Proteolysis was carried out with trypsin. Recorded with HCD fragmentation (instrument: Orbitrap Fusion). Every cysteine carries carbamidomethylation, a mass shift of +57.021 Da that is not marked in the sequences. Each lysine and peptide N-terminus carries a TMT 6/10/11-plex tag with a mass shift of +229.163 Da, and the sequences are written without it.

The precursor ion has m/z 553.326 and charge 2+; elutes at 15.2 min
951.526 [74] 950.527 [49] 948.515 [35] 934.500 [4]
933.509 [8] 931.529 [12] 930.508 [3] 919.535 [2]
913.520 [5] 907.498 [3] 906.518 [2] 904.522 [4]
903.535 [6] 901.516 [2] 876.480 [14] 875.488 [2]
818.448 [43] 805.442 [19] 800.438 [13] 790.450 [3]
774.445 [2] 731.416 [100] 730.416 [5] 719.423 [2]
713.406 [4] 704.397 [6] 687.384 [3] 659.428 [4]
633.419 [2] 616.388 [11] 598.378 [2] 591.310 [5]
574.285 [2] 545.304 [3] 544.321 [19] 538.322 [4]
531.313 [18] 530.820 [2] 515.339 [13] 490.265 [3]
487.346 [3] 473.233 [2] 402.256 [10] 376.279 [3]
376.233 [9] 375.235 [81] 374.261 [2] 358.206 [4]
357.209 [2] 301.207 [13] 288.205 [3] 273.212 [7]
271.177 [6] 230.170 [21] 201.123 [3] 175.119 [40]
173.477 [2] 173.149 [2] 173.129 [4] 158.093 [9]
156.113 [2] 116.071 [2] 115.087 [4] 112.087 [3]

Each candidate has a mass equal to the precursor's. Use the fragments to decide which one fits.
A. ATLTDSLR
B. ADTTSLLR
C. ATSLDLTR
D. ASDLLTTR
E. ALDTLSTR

ATLTDSLR, option A. Totals of matched b and y ions: 14 for A, 6 for B, 6 for C, 4 for D and 4 for E.

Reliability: 0.99
Fragment matches: [(112.087, "R-NH3 immonium"), (158.093, "y1-NH3"), (173.129, "int. SL-CO"), (175.119, "y1"), (201.123, "int. SL"), (230.170, "intact tag"), (271.177, "y2-NH3"), (273.212, "a1"), (288.205, "y2"), (301.207, "b1"), (358.206, "y3-NH3"), (374.261, "a2"), (375.235, "y3"), (402.256, "b2"), (473.233, "y4-NH3"), (487.346, "a3"), (490.265, "y4"), (515.339, "b3"), (544.321, "parent-H2O++"), (574.285, "y5-NH3"), (591.310, "y5"), (598.378, "b4-H2O"), (616.388, "b4"), (704.397, "y6"), (713.406, "b5-H2O"), (731.416, "b5"), (790.450, "a6"), (800.438, "b6-H2O"), (805.442, "y7"), (818.448, "b6"), (903.535, "a7"), (913.520, "b7-H2O"), (931.529, "b7")]